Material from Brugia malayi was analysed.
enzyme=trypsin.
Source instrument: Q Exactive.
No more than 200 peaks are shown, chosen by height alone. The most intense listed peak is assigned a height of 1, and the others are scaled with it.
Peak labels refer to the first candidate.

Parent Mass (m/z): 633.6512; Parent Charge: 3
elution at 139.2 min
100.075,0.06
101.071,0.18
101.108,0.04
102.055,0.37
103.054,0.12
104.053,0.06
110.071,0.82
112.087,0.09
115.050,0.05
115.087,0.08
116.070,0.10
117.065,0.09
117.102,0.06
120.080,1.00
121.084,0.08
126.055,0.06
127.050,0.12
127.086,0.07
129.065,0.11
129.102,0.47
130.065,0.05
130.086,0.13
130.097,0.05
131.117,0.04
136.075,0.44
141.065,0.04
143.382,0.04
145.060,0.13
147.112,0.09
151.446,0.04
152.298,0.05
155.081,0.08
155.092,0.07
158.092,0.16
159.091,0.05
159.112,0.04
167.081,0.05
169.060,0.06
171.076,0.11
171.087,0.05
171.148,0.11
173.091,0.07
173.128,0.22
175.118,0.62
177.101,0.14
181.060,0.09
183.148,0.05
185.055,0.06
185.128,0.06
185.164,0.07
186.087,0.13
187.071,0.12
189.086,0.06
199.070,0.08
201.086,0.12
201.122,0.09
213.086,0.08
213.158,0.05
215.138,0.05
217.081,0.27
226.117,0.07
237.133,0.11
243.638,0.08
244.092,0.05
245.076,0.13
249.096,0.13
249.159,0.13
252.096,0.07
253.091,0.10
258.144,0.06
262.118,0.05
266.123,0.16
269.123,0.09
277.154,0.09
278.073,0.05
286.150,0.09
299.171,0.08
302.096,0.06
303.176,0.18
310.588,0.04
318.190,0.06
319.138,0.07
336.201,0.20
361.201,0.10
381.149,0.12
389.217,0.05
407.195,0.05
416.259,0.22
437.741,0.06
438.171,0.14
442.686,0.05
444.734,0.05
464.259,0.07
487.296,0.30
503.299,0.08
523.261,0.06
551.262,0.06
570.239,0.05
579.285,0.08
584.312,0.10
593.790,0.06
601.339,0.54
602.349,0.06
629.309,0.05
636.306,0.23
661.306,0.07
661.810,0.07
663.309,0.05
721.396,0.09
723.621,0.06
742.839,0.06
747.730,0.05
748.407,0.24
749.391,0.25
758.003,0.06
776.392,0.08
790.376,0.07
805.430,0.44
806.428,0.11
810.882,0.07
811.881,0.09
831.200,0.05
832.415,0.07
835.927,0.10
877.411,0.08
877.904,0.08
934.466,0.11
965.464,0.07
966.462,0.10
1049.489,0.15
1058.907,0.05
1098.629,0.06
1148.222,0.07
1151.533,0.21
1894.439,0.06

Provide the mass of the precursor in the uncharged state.
That works out to 1897.932 Da: (m/z − 1.00728) × 3.

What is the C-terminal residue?
R, arginine.

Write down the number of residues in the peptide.
17 residues.

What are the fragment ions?
175.118 [y1 +R] | 303.176 [y2 +Q] | 416.259 [y3 +L] | 487.296 [y4 +A] | 601.339 [y5 +N] | 748.407 [y6 +F] | 805.430 [y7 +G] | 934.466 [y8 +E] | 1049.489 [y9 +D] | 336.201 [b3 +VVH] | 464.259 [b4 +Q] | 579.285 [b5 +D] | 636.306 [b6 +G] | 749.391 [b7 +I] | 965.464 [b9 +TD] | 1151.533 [b11 +EG] | 158.092 [y1-NH3] | 286.150 [y2-NH3] | 584.312 [y5-NH3] | 318.190 [b3-H2O] | 790.376 [b15-NH3 2+] | 171.148 [a2] | 721.396 [a7] | 169.060 [int EG-H2O] | 185.128 [int AL] | 186.087 [int NA] | 187.071 [int EG] | 189.086 [int TD-CO] | 199.070 [int TD-H2O] | 215.138 [int IT] | 217.081 [int TD] | 237.133 [int VH] | 244.092 [int QD] | 245.076 [int DE] | 262.118 [int FN] | 266.123 [int HQ] | 299.171 [int NAL] | 302.096 [int DEG] | 319.138 [int GFN] | 381.149 [int HQD] | 438.171 [int HQDG] | 101.071 [imm. Q] | 102.055 [imm. E] | 110.071 [imm. H] | 112.087 [imm. R-NH3] | 120.080 [imm. F] | 121.084 [imm. F isotope] | 806.428 [y7 isotope]

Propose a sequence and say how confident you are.
VVHQDGITDEGFNALQR, 0.99

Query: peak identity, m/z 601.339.
Assignment for m/z 601.339: y5, i.e. the last 5 residues (NALQR), charge 1+.

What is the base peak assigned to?
mz=120.080; ion=imm. F; description=the immonium ion of phenylalanine

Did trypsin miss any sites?
The peptide contains none.